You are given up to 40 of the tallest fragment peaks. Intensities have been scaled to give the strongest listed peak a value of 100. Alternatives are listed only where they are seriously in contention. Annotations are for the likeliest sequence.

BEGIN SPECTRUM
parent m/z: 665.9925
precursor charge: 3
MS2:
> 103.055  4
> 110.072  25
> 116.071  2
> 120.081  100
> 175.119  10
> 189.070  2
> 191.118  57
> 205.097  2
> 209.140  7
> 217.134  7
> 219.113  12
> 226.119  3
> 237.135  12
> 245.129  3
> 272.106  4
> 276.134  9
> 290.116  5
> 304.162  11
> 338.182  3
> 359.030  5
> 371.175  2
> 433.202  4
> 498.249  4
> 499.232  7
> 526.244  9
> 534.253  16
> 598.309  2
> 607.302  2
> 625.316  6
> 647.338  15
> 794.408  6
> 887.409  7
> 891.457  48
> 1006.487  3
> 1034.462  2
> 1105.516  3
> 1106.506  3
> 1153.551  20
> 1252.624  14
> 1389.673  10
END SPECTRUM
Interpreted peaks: immonium F at 120.081, a2 at 191.118, y7 at 891.457, immonium H at 110.072, y9 at 1153.551, y4 at 534.253, y5 at 647.338, y10 at 1252.624, b2 at 219.113, internal VH at 237.135, y2 at 304.162, y11 at 1389.673, y1 at 175.119, b3 at 276.134, internal VH-CO at 209.140, internal PF-CO at 217.134, internal HVFD at 499.232, y6 at 794.408, internal GMT at 290.116, internal GMT-H2O at 272.106, y3 at 433.202, b10 at 1105.516, y8 at 1006.487, internal TVH at 338.182, internal PF at 245.129, internal FG at 205.097, internal GM at 189.070
Best candidate: AFGMTVHVFDPFLTEER
Probability correct: 0.99
Modifications: none | Mass error: -0.2 ppm | Matched intensity: 89% | Observed mass: 1994.956 Da

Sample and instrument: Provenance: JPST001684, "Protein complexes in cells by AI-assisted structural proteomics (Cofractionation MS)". Sample from Bacillus subtilis subsp. subtilis str. 168. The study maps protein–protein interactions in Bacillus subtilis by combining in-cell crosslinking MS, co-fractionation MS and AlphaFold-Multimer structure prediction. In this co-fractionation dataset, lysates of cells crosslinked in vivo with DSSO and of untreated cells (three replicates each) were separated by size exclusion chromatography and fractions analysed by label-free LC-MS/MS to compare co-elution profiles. Experimental condition: strain: 168. Cleavage enzyme: trypsin. Instrument | Q Exactive.